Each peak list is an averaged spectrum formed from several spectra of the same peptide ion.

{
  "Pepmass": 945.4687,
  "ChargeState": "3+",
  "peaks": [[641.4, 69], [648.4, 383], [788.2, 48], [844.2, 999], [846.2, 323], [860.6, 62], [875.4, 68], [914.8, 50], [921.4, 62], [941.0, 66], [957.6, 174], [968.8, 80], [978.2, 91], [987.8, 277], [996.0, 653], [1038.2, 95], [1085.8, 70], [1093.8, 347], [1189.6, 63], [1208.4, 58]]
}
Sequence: SSEMNVLVPNKDGEFTEIPVPEQFK (prob. 0.90)
Modified residues: none
Chemical formula: C126H196N30O42S
Explained intensity: 40%
Bonds covered: 3 of 24
Order not fixed by the main ion series: S1-V8, P9-I18, P19-V20, P21-K25
Fragment annotation:
648.4	y5
860.6	b8
957.6	y8 or b9
996.0	b18(2+)
1093.8	b20(2+) or y19(2+)

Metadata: The sample originates from Danio rerio. Frag. method: CID. Fragment m/z values are accurate only to about 0.5.